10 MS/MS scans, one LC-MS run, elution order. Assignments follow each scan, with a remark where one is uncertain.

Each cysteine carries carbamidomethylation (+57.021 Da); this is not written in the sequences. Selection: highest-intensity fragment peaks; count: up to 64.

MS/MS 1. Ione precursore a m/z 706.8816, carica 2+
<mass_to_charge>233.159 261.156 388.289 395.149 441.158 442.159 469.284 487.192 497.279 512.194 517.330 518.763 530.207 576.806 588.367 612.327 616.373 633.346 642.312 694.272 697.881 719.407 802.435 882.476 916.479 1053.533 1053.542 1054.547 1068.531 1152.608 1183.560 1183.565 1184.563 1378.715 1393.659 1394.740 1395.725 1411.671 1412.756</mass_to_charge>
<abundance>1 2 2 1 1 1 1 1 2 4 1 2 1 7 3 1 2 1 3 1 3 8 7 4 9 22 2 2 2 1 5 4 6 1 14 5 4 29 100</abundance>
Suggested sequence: FIVHNGEINTIR 0.90
Marked peaks: 261.156 [b2] | 497.279 [b4] | 518.763 [y9-17(2+)] | 576.806 [y10(2+)] | 616.373 [y5] | 633.346 [y11(2+)] | 697.881 [prec-18(2+)] | 802.435 [y7] | 916.479 [y8] | 1053.542 [y9] | 1054.547 [y9 13C] | 1152.608 [y10] | 1412.756 [prec]
Likely interfering peptide: EVDDAYMAELKK, charge 2, m/z 706.34; its peaks: 388.289 [y3] | 517.330 [y4] | 530.207 [b5] | 588.367 [y5] | 719.407 [y6] | 1068.531 [y9] | 1183.560 [y10]

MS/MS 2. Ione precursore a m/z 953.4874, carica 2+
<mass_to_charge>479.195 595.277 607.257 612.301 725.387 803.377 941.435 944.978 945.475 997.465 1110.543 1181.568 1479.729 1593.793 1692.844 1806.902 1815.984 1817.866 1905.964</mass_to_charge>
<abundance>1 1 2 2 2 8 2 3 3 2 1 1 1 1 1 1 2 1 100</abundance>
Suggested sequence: VNVNGGAIALGHPVGASGCR 0.99
Marked peaks: 479.195 [y4] | 595.277 [b7-17] | 607.257 [y6] | 612.301 [b7] | 725.387 [b8] | 803.377 [y8] | 944.978 [prec-17(2+)] | 945.475 [prec-17(2+) 13C] | 997.465 [y10] | 1110.543 [y11] | 1181.568 [y12] | 1479.729 [y16] | 1593.793 [y17] | 1692.844 [y18] | 1806.902 [y19] | 1905.964 [prec]

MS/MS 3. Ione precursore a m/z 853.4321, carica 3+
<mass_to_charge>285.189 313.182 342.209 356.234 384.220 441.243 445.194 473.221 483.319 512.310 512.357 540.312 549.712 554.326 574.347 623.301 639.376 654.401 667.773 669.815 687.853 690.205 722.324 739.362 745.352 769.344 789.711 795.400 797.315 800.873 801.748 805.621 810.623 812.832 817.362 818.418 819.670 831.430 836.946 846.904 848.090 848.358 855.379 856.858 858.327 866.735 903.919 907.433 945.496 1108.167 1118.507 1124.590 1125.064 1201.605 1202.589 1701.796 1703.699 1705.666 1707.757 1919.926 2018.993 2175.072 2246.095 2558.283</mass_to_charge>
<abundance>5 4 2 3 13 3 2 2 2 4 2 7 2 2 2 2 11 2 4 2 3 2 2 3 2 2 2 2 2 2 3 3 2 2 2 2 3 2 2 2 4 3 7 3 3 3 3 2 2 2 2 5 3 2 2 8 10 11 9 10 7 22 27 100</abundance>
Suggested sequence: GVGVAGVVLDTTDEKGNQDEEAVKK 0.90
Marked peaks: 285.189 [a4] | 313.182 [b4] | 384.220 [b5] | 441.243 [b6] | 540.312 [b7] | 574.347 [y5] | 639.376 [b8] | 687.853 [y12(2+)] | 745.352 [y13(2+)] | 818.418 [y7] | 903.919 [y16(2+)] | 1201.605 [y23(2+)] | 1919.926 [y17] | 2018.993 [y18] | 2175.072 [y20] | 2246.095 [y21] | 2558.283 [prec]

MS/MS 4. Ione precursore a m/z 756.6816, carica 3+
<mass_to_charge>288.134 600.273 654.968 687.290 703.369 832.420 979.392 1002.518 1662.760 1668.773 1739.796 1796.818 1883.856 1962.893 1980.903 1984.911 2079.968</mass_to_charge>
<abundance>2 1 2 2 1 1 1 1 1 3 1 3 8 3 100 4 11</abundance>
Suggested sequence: GMVPSGASTGEYEAVELRDGDK 0.90
Marked peaks: 288.134 [b3] | 600.273 [b7] | 703.369 [y6] | 832.420 [y7] | 1002.518 [y9] | 1668.773 [y15] | 1739.796 [y16] | 1796.818 [y17] | 1883.856 [y18] | 1962.893 [y19-18] | 1980.903 [y19] | 2079.968 [y20]

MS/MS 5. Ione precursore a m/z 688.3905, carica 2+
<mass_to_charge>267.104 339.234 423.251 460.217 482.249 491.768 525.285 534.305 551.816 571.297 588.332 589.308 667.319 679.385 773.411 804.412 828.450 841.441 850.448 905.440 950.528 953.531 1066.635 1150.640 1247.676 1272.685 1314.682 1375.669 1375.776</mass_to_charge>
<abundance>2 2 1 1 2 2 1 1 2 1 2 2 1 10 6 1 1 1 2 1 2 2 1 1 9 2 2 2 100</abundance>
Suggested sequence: KPLSVAIDELYK 0.99
Marked peaks: 339.234 [b3] | 667.319 [y5] | 679.385 [prec-18(2+)] | 950.528 [y8] | 953.531 [b9] | 1066.635 [b10] | 1150.640 [y10] | 1247.676 [y11] | 1375.776 [prec]

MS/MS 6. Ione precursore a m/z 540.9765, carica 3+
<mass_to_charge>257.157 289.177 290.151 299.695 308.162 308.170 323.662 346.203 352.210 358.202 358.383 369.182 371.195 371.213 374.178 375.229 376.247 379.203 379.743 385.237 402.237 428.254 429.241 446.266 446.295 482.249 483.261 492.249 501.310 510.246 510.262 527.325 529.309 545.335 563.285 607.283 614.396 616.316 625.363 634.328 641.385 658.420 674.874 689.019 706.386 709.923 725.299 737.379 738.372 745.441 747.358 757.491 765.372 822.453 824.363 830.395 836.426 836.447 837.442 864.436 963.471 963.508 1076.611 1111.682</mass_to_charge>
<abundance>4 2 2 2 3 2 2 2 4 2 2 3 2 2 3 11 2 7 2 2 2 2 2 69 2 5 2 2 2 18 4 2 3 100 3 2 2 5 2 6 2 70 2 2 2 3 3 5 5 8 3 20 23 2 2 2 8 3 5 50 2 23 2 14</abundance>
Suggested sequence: MAGLHPSAVVIVATVR 0.99
Marked peaks: 257.157 [y2-17] | 308.170 [internal GLH] | 358.202 [y3-17] | 374.178 [b8-18(2+)] | 375.229 [y3] | 428.254 [y4-18] | 429.241 [y4-17] | 446.266 [y4] | 482.249 [b10(2+)] | 510.246 [b5] | 527.325 [y5-18] | 545.335 [y5] | 641.385 [y6-17] | 658.420 [y6] | 709.923 [y14(2+)] | 745.441 [y15(2+)] | 747.358 [b8-18] | 757.491 [y7] | 765.372 [b8] | 864.436 [b9] | 963.508 [b10] | 1076.611 [b11] | 1111.682 [y11]

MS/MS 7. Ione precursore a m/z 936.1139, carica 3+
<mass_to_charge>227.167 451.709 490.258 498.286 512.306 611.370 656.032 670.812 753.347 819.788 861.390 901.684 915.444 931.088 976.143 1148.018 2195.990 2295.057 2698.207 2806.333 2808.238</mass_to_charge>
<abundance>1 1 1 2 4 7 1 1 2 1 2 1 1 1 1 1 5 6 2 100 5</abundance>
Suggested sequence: ILGEVVGYGATGDAYHITSPAEDGSGAAK 0.60
Marked peaks: 451.709 [y10(2+)] | 490.258 [y6] | 512.306 [b5] | 611.370 [b6] | 670.812 [y14(2+)] | 1148.018 [y24(2+)] | 2195.990 [y23] | 2295.057 [y24] | 2806.333 [prec]

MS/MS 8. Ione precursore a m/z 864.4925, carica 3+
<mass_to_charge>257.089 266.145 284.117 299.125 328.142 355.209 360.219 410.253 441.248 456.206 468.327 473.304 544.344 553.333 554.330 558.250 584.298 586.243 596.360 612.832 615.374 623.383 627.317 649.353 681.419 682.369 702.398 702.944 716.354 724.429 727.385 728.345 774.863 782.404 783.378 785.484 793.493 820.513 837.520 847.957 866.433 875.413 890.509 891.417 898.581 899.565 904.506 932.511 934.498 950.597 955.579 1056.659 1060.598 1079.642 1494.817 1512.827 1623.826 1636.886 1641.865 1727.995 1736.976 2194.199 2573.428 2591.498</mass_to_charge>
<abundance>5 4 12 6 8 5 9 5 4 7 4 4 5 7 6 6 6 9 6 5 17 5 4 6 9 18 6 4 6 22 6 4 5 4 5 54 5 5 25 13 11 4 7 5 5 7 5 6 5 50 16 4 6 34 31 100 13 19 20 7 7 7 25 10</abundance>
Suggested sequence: GVLKPGATIIEPTSGNTGIGLAAIAAAK 0.99
Marked peaks: 360.219 [y4] | 410.253 [b9-18(2+)] | 473.304 [y5] | 544.344 [y6] | 553.333 [internal PGATII] | 558.250 [internal PTSGNT] | 615.374 [y7] | 623.383 [b7] | 649.353 [y15-17(2+)] | 702.398 [b15-18(2+)] | 724.429 [b8] | 785.484 [y9] | 837.520 [b9] | 898.581 [y10] | 932.511 [b20(2+)] | 950.597 [b10] | 955.579 [y11] | 1079.642 [b11] | 1494.817 [y17-18] | 1512.827 [y17] | 1636.886 [b17] | 1641.865 [y18] | 1736.976 [y19-18] | 2194.199 [y24]

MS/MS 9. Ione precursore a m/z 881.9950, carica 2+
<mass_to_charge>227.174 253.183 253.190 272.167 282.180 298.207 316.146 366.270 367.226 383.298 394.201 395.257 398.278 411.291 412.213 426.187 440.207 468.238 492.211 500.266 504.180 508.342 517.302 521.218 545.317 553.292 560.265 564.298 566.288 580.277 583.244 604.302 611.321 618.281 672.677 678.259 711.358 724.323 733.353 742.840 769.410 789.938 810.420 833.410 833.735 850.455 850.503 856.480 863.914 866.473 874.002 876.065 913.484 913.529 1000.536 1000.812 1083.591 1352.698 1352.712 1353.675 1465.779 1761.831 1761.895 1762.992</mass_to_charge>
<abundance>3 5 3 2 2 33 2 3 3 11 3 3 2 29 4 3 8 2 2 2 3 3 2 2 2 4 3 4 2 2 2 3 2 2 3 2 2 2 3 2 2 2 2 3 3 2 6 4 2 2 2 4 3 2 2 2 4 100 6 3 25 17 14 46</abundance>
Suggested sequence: IALIPGDGIGPEIVAEAK 0.90
Marked peaks: 298.207 [b3] | 383.298 [a4] | 411.291 [b4] | 440.207 [internal PGDGI] | 500.266 [y5-17] | 508.342 [b5] | 517.302 [y5] | 789.938 [y16(2+)] | 850.503 [b9] | 856.480 [y8] | 913.484 [y9] | 1083.591 [y11] | 1352.712 [y14] | 1465.779 [y15] | 1762.992 [prec]

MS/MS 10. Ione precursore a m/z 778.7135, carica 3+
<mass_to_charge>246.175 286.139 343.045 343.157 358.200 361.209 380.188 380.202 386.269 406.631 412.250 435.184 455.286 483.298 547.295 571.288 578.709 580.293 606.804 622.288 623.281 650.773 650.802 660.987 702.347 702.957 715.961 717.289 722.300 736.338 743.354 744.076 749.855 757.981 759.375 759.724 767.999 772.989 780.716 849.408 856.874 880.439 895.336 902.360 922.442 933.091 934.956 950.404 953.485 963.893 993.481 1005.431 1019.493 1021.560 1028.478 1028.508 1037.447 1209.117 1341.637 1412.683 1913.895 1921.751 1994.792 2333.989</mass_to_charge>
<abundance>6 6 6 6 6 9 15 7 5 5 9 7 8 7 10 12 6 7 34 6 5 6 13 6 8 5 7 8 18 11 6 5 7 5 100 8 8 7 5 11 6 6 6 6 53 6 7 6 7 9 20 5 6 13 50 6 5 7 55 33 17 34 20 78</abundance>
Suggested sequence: AEDVKGIEDALAEAYPDWSVR 0.90
Marked peaks: 380.188 [y6(2+)] | 435.184 [internal AEAY] | 547.295 [y4] | 571.288 [b11(2+)] | 606.804 [b12(2+)] | 759.375 [y6] | 922.442 [y7] | 993.481 [y8] | 1028.478 [b10] | 1341.637 [b13] | 1412.683 [b14]

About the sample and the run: Cleavage enzyme: trypsin.